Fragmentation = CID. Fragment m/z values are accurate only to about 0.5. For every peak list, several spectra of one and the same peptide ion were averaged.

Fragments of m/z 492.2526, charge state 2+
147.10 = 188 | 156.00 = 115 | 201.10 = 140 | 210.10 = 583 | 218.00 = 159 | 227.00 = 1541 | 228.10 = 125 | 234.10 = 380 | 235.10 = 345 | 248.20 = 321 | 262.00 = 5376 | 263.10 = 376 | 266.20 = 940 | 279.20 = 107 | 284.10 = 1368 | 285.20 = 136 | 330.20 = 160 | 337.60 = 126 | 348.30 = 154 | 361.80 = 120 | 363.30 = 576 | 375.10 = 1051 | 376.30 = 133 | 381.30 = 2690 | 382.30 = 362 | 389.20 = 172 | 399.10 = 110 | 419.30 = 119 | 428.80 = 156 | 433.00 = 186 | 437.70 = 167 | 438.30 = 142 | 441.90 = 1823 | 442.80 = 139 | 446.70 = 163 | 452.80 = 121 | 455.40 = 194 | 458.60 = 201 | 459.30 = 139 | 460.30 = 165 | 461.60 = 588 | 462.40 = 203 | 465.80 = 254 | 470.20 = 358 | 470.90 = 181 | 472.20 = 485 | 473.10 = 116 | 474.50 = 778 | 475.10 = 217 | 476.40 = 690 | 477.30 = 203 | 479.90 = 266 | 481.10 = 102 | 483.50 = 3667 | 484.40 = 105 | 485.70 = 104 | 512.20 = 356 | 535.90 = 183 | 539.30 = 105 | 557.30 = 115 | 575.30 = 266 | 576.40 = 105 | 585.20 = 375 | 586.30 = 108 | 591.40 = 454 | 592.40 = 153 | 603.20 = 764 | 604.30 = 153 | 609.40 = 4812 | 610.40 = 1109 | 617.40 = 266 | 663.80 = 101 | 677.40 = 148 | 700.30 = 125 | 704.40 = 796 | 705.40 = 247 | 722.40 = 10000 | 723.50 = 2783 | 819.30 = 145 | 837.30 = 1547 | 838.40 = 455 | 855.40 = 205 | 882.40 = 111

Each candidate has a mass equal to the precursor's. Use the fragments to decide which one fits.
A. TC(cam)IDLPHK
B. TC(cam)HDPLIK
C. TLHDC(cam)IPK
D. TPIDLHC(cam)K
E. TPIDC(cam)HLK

Answer: A

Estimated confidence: confident
Annotation: {"y2 +HK": 284.10, "y3 +P": 381.30, "y5 +DL": 609.40, "y6 +I": 722.40, "y7++ +C(cam)": 441.90, "b2 +TC(cam)": 262.00, "b3 +I": 375.10, "b5 +DL": 603.20, "b7 +PH": 837.30, "y2-H2O": 266.20, "y6-H2O": 704.40, "b4-H2O": 472.20, "b5-H2O": 585.20, "a2": 234.10, "a5": 575.30, "p-H2O++": 483.50, "b3 iso1": 376.30, "y3 iso1": 382.30, "b4-H2O iso1": 473.10, "b5-H2O iso1": 586.30, "b5 iso1": 604.30, "y5 iso1": 610.40, "y6 iso1": 723.50, "b7 iso1": 838.40}